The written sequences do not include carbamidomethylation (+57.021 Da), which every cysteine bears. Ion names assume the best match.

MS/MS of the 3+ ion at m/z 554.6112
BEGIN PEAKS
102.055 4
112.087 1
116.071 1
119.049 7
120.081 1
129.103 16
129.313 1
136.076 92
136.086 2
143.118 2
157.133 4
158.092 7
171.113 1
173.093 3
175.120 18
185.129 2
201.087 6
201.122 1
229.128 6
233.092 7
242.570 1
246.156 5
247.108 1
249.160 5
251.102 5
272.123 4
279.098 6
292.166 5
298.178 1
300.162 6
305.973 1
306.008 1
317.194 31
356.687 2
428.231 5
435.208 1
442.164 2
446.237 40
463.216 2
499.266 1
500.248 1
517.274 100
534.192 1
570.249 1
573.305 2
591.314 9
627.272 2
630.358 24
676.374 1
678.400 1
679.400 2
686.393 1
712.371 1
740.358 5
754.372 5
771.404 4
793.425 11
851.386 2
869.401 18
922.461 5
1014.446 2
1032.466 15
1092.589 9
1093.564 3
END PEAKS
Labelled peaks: 175.120 y(1)+ +R | 246.156 y(2)+ +A | 317.194 y(3)+ +A | 446.237 y(4)+ +E | 517.274 y(5)+ +A | 630.358 y(6)+ +L | 793.425 y(7)+ +Y | 922.461 y(8)+ +E | 1092.589 y(10)+ +GI | 279.098 b(2)+ +YN[+0.9840] | 442.164 b(3)+ +Y | 570.249 b(4)+ +K | 627.272 b(5)+ +G | 740.358 b(6)+ +I | 869.401 b(7)+ +E | 435.208 b(7)++ | 1032.466 b(8)+ +Y | 158.092 y(1)-NH3+ | 229.128 y(2)-NH3+ | 300.162 y(3)-NH3+ | 428.231 y(4)-H2O+ | 499.266 y(5)-H2O+ | 500.248 y(5)-NH3+ | 851.386 b(7)-H2O+ | 1014.446 b(8)-H2O+ | 251.102 a(2)+ | 712.371 a(6)+ | 143.118 internal-GI-CO | 157.133 internal-LA-CO | 171.113 internal-GI | 173.093 internal-AE-CO | 185.129 internal-LA | 201.087 internal-AE | 272.123 internal-AEA | 292.166 internal-YK | 102.055 imm(E) | 112.087 imm(R-NH3) | 136.076 imm(Y)
Likeliest peptide: YN[+0.9840]YKGIEYLAEAAR (0.98)
PTMs: deamidation on N2
Chemical formula: C76H112N18O24
Calculated monoisotopic mass: 1660.8097 Da
Precursor error: +1.3 ppm
Explained intensity: 85%
Bond coverage: 12 of 13
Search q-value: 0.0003
Protein match: Uncharacterized protein (CD630_15810, Q186D6)
Position in protein: 110-123
Neutral mass: 1660.812 Da

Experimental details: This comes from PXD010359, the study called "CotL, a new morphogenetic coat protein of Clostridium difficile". This one is from Clostridioides difficile 630. Experimental condition: strain: 630; material: spores; extract: total spore proteins, urea 8 M. The digestion used trypsin. The measurements used Q Exactive HF as the mass spectrometer and HCD for fragmentation.